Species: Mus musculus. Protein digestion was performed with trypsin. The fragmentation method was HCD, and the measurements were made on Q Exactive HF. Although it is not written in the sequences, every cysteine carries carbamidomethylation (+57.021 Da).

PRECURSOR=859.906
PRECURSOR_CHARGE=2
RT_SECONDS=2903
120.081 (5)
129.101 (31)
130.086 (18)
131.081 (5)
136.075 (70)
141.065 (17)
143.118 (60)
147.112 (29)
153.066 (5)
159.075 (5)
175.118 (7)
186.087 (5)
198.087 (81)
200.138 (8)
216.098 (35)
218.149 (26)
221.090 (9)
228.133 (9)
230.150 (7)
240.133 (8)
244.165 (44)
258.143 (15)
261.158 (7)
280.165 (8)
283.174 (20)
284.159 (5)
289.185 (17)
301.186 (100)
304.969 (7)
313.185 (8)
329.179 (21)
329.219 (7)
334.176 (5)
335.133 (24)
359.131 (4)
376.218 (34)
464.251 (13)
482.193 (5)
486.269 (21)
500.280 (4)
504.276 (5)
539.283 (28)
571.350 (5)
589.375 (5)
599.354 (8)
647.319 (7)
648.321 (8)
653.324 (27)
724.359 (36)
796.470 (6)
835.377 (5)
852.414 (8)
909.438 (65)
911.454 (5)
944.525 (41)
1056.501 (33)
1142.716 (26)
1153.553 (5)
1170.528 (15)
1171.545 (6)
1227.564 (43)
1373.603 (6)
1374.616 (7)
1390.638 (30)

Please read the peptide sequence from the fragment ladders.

Since the precursor at m/z 859.906 has charge 2+, its neutral mass is 1717.797 Da.

y series (read from the C-terminus; start 19.018, water plus a proton):
y1 147.112: +128.094 = K
y2 218.149: +71.037 = A
y3 289.185: +71.036 = A
y4 376.218: +87.033 = S
y5 539.283: +163.065 = Y
y6 653.324: +114.041 = N
y7 724.359: +71.035 = A
y8 852.414: +128.055 = Q
y9 909.438: +57.024 = G
y10 1056.501: +147.063 = F
y11 1170.528: +114.027 = N
y12 1227.564: +57.036 = G
y13 1390.638: +163.074 = Y
Difference between MH+ and the last y ion: 328.17 = a stretch of undetermined residues

b-ion series, N-terminus onward, starting at 1.007 (a proton):
b2 159.075: +158.068 = perhaps A + S, or G + T (order unknown)
b3 216.098: +57.023 = G
b4 329.179: +113.081 = L/I

Reading, N- to C-terminus: [gap 158.068]GLYGNFGQANYSAAK (unresolved stretches are given as masses). I and L are not distinguished.

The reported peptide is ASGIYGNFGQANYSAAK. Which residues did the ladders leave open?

AS accounts for the 158.068 gap (calc. 158.069).
Peptide mass: 1717.806 Da (calculated).

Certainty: confident
Marked peaks: 301.186 (a4) | 198.087 (b3-H2O) | 136.075 (imm. Y) | 909.438 (y9) | 1227.564 (y12) | 724.359 (y7) | 216.098 (b3) | 376.218 (y4) | 1056.501 (y10) | 129.101 (y1-H2O) | 1390.638 (y13) | 147.112 (y1) | 539.283 (y5) | 653.324 (y6) | 218.149 (y2) | 335.133 (int YGN) | 329.179 (b4) | 130.086 (y1-NH3) | 289.185 (y3) | 141.065 (b2-H2O) | 1170.528 (y11) | 258.143 (int SGI) | 221.090 (int YG) | 852.414 (y8) | 200.138 (y2-H2O) | 240.133 (int SGI-H2O) | 1374.616 (y13-NH3 M+1) | 1373.603 (y13-NH3) | 131.081 (a2) | 120.081 (imm. F) | 835.377 (y8-NH3) | 334.176 (int GIY) | 159.075 (b2) | 186.087 (int GQ)